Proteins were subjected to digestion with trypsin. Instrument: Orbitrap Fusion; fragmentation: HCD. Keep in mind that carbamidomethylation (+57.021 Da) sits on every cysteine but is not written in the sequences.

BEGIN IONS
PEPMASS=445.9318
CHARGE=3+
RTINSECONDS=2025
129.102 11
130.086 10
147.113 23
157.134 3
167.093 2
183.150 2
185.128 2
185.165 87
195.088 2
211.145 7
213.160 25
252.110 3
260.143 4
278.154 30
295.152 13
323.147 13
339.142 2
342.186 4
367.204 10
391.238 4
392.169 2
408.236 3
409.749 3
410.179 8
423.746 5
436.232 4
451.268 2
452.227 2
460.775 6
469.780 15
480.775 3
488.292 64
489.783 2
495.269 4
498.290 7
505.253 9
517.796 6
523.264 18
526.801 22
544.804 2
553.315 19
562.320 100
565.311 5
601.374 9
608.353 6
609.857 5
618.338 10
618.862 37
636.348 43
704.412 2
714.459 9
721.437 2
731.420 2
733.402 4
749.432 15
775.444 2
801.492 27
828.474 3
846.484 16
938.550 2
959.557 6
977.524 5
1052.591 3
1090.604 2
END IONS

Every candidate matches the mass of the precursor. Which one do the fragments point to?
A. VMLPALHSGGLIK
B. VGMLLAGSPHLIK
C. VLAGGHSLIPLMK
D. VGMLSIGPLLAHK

Chosen: C (VLAGGHSLIPLMK). Matched b and y ions per candidate: 2 for A, 2 for B, 15 for C and 2 for D.

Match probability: 99%
Labelled peaks: 147.113 [y1], 278.154 [y2], 391.238 [y3], 488.292 [y4], 601.374 [y5], 714.459 [y6], 801.492 [y7], 938.550 [y8], 469.780 [y8 2+], 498.290 [y9 2+], 1052.591 [y10], 526.801 [y10 2+], 562.320 [y11 2+], 618.862 [y12 2+], 213.160 [b2], 129.102 [y1-H2O], 130.086 [y1-NH3], 260.143 [y2-H2O], 460.775 [y8-H2O 2+], 517.796 [y10-H2O 2+], 553.315 [y11-H2O 2+], 609.857 [y12-H2O 2+], 185.165 [a2], 157.134 [internal-LA-CO], 167.093 [internal-GH-CO], 183.150 [internal-IP-CO], 185.128 [internal-LA], 195.088 [internal-GH], 211.145 [internal-IP], 252.110 [internal-GGH], 323.147 [internal-AGGH], 339.142 [internal-GGHS], 342.186 [internal-PLM], 451.268 [internal-HSLI]